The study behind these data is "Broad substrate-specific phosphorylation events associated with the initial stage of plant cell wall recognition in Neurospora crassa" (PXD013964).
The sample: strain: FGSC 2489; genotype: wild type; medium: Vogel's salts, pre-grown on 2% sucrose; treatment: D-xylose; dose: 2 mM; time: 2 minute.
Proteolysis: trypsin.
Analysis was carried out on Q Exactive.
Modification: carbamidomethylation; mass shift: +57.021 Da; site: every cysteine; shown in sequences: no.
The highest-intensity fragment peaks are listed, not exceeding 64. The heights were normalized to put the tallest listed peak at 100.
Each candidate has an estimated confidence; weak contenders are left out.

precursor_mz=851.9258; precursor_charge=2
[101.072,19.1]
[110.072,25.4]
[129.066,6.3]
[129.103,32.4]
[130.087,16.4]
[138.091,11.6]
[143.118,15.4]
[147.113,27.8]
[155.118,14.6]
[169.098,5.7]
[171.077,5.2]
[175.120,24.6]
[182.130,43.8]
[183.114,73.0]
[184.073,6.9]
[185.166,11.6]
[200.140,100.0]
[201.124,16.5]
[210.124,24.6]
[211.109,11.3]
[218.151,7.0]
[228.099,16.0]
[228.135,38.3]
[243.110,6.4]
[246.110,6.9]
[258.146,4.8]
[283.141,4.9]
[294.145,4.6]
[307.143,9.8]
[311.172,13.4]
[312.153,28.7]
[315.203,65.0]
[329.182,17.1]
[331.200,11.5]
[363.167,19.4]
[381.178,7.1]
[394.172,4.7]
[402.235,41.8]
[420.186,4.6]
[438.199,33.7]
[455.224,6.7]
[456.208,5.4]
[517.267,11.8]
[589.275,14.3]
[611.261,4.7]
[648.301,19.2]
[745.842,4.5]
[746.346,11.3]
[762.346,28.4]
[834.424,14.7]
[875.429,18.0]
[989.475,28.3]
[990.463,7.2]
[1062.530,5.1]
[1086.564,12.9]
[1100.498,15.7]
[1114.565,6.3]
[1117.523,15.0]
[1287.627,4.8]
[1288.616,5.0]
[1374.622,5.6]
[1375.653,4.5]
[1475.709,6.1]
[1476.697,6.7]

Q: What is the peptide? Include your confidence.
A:
1) QVTSGIQNLNMDSPAK (confidence 0.99)

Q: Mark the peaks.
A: 147.113 y1 | 218.151 y2 | 315.203 y3 | 402.235 y4 | 517.267 y5 | 648.301 y6 | 762.346 y7 | 875.429 y8 | 989.475 y9 | 1117.523 y10 | 1287.627 y12 | 1475.709 y14 | 228.135 b2 | 329.182 b3 | 129.103 y1-H2O | 130.087 y1-NH3 | 201.124 y2-NH3 | 1100.498 y10-NH3 | 210.124 b2-H2O | 211.109 b2-NH3 | 311.172 b3-H2O | 312.153 b3-NH3 | 455.224 b5-H2O | 456.208 b5-NH3 | 101.072 a1 | 200.140 a2 | 169.098 int. PA | 228.099 int. TSG-H2O | 243.110 int. QN | 246.110 int. TSG | 258.146 int. SGI

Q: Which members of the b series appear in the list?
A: b2 and b3.

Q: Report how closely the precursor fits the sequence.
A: That is an error of +0.9 ppm, since the calculated m/z is 851.9251.

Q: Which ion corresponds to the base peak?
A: It is a2 at m/z 200.140: the first 2 residues (QV), charge 1+, minus CO.

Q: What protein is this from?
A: Ribonucleoside-diphosphate reductase small chain (rnr-2, Q9C167), residues 10 to 25.